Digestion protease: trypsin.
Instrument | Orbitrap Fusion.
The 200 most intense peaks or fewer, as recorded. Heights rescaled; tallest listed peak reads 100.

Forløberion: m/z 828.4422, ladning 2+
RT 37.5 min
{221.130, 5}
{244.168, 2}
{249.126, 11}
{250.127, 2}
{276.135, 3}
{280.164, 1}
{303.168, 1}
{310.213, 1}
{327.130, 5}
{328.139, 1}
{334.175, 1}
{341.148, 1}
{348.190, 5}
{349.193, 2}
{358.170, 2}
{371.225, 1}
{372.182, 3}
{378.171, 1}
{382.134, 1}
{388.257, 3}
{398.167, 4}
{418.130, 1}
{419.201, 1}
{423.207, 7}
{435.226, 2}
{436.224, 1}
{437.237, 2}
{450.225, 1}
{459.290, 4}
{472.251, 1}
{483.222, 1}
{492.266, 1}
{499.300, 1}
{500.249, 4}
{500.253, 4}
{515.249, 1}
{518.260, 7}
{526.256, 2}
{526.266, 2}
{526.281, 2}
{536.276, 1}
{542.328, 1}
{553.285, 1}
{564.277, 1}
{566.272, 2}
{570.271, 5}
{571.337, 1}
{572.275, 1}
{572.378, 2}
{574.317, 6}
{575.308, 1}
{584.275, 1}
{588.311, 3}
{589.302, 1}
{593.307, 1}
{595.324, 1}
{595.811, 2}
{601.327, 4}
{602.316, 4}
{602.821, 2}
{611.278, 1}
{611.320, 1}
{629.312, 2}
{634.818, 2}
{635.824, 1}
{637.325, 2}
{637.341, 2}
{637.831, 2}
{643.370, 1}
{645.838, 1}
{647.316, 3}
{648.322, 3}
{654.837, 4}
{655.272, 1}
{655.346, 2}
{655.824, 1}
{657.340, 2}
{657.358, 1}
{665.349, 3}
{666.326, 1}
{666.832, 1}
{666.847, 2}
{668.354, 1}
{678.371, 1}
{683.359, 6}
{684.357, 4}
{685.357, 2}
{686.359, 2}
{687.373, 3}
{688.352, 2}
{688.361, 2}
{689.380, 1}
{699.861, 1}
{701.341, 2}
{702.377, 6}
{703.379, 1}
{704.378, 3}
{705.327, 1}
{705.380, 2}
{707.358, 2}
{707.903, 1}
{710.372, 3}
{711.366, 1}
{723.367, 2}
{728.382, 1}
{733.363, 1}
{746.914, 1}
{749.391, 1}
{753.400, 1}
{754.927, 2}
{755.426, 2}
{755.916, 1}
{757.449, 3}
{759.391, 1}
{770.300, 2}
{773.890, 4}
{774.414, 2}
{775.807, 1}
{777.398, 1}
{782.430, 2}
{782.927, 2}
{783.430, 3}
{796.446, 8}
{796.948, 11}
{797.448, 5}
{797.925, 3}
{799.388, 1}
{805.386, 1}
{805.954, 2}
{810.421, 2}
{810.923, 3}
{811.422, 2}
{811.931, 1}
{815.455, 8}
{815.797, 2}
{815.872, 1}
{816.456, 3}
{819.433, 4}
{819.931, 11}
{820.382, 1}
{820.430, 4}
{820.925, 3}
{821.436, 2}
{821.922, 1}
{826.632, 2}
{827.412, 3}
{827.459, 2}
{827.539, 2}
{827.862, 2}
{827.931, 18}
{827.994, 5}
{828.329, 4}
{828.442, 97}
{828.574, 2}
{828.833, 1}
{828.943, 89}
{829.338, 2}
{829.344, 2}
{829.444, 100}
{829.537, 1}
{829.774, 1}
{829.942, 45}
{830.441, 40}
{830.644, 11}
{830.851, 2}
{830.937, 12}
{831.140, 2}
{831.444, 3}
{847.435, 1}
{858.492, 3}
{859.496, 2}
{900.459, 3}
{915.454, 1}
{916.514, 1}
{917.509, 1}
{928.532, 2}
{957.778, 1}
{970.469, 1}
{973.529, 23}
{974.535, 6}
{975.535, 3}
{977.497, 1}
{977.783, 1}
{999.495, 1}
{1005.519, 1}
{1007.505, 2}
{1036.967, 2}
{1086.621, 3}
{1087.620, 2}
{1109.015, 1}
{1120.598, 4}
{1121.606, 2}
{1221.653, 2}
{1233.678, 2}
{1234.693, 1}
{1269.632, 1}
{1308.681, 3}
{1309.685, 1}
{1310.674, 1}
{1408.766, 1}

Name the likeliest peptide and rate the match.
M[Oxidation]KFFIDTANLAQIK - 0.99

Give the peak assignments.
276.135 = b2, 371.225 = y3-NH3, 388.257 = y3, 423.207 = b3, 450.225 = b7 2+, 459.290 = y4, 570.271 = b4, 572.378 = y5, 634.818 = b11 2+, 665.349 = b5-H2O, 666.326 = b5-NH3, 683.359 = b5, 684.357 = b5 iso1, 685.357 = b5 iso2, 754.927 = y13 2+, 755.426 = y13 2+ iso1, 757.449 = y7, 796.446 = p-CH4SO 2+, 796.948 = p-CH4SO 2+ iso1, 797.448 = p-CH4SO 2+ iso2, 819.433 = p-H2O 2+, 819.931 = p-NH3 2+, 820.430 = p-NH3 2+ iso1, 820.925 = p-NH3 2+ iso2, 828.442 = p 2+, 828.943 = p 2+ iso1, 829.444 = p 2+ iso2, 829.942 = p 2+ iso3, 858.492 = y8, 859.496 = y8 iso1, 970.469 = b8, 973.529 = y9, 974.535 = y9 iso1, 975.535 = y9 iso2, 1086.621 = y10, 1087.620 = y10 iso1, 1233.678 = y11

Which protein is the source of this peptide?
Probable transaldolase (tal, A0A444W5G4, Flavobacterium anhuiense), residues 1 to 14; number of other genes with the same peptide: 1.

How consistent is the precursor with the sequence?
Computed m/z 828.4449, giving -3.3 ppm error.

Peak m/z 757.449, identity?
m/z 757.449: y7, the last 7 residues (ANLAQIK), charge 1+.

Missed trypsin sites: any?
Missed cleavage count: 1; located after K2.